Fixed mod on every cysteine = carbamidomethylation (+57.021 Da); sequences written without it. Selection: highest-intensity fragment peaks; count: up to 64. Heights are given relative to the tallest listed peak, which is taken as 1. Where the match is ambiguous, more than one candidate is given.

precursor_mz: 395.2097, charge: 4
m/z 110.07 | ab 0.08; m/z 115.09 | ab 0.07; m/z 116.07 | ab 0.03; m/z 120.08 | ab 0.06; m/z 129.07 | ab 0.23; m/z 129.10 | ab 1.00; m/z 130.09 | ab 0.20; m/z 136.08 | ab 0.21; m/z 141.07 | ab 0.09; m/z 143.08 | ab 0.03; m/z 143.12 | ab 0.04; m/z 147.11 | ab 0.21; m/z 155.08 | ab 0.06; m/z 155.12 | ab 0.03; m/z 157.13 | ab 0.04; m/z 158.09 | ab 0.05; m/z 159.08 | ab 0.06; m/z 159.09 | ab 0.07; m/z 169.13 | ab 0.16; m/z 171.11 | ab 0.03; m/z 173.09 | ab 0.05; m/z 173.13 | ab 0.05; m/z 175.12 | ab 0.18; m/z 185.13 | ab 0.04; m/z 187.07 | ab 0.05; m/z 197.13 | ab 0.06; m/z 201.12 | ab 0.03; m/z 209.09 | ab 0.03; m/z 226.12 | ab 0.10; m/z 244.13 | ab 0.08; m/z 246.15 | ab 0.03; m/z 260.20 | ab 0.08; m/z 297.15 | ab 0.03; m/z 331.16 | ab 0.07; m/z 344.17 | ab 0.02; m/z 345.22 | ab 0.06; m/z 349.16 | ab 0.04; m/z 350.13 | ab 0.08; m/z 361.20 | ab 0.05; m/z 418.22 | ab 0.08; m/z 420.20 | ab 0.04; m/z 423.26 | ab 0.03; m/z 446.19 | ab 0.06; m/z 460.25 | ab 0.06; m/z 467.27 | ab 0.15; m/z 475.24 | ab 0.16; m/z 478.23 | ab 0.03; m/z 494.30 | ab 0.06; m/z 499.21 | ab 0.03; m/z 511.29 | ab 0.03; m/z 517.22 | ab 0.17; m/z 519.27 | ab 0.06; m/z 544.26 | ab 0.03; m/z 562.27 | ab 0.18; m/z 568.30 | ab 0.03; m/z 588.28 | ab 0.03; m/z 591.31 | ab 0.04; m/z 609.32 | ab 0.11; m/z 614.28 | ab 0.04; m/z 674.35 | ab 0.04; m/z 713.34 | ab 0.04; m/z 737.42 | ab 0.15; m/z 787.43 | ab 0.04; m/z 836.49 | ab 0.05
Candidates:
#1 GAADKSDPVKDAYLK | 99%
Formula: C69H112N18O24; Theoretical neutral mass: 1576.8097 Da; Explained intensity: 52%; Backbone bonds with an ion: 11 of 14; Protein: ATP synthase subunit b (PHATR_43841, B5Y4I1); Position in protein: 309-323; Precursor neutral mass: 1576.810 Da
Interpreted peaks:
m/z 110.07 | ab 0.08 | assignment n/a; m/z 115.09 | ab 0.07 | assignment n/a; m/z 116.07 | ab 0.03 | assignment n/a; m/z 120.08 | ab 0.06 | assignment n/a; m/z 129.07 | ab 0.23 | assignment b2; m/z 129.10 | ab 1.00 | assignment y1-H2O; m/z 130.09 | ab 0.20 | assignment y1-NH3; m/z 136.08 | ab 0.21 | assignment imm(Y); m/z 141.07 | ab 0.09 | assignment n/a; m/z 143.08 | ab 0.03 | assignment n/a; m/z 143.12 | ab 0.04 | assignment n/a; m/z 147.11 | ab 0.21 | assignment y1; m/z 155.08 | ab 0.06 | assignment n/a; m/z 155.12 | ab 0.03 | assignment n/a; m/z 157.13 | ab 0.04 | assignment n/a; m/z 158.09 | ab 0.05 | assignment n/a; m/z 159.08 | ab 0.06 | assignment n/a; m/z 159.09 | ab 0.07 | assignment n/a; m/z 169.13 | ab 0.16 | assignment n/a; m/z 171.11 | ab 0.03 | assignment n/a; m/z 173.09 | ab 0.05 | assignment n/a; m/z 173.13 | ab 0.05 | assignment n/a; m/z 175.12 | ab 0.18 | assignment n/a; m/z 185.13 | ab 0.04 | assignment n/a; m/z 187.07 | ab 0.05 | assignment n/a; m/z 197.13 | ab 0.06 | assignment n/a; m/z 201.12 | ab 0.03 | assignment n/a; m/z 209.09 | ab 0.03 | assignment n/a; m/z 226.12 | ab 0.10 | assignment n/a; m/z 244.13 | ab 0.08 | assignment n/a; m/z 246.15 | ab 0.03 | assignment n/a; m/z 260.20 | ab 0.08 | assignment y2; m/z 297.15 | ab 0.03 | assignment n/a; m/z 331.16 | ab 0.07 | assignment DKS internal; m/z 344.17 | ab 0.02 | assignment n/a; m/z 345.22 | ab 0.06 | assignment n/a; m/z 349.16 | ab 0.04 | assignment n/a; m/z 350.13 | ab 0.08 | assignment DAY internal; m/z 361.20 | ab 0.05 | assignment n/a; m/z 418.22 | ab 0.08 | assignment n/a; m/z 420.20 | ab 0.04 | assignment n/a; m/z 423.26 | ab 0.03 | assignment y3; m/z 446.19 | ab 0.06 | assignment DKSD internal; m/z 460.25 | ab 0.06 | assignment y12³⁺; m/z 467.27 | ab 0.15 | assignment y8²⁺; m/z 475.24 | ab 0.16 | assignment n/a; m/z 478.23 | ab 0.03 | assignment KDAY internal; m/z 494.30 | ab 0.06 | assignment y4; m/z 499.21 | ab 0.03 | assignment n/a; m/z 511.29 | ab 0.03 | assignment PVKDA internal; m/z 517.22 | ab 0.17 | assignment n/a; m/z 519.27 | ab 0.06 | assignment n/a; m/z 544.26 | ab 0.03 | assignment n/a; m/z 562.27 | ab 0.18 | assignment n/a; m/z 568.30 | ab 0.03 | assignment y10²⁺; m/z 588.28 | ab 0.03 | assignment n/a; m/z 591.31 | ab 0.04 | assignment y5-H2O; m/z 609.32 | ab 0.11 | assignment y5; m/z 614.28 | ab 0.04 | assignment n/a; m/z 674.35 | ab 0.04 | assignment PVKDAY internal; m/z 713.34 | ab 0.04 | assignment n/a; m/z 737.42 | ab 0.15 | assignment y6; m/z 787.43 | ab 0.04 | assignment n/a; m/z 836.49 | ab 0.05 | assignment y7

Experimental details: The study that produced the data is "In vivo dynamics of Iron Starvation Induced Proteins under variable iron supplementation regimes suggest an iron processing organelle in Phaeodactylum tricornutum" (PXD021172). Source species: Phaeodactylum tricornutum. For digestion, trypsin was used. MS instrument: Q Exactive Plus.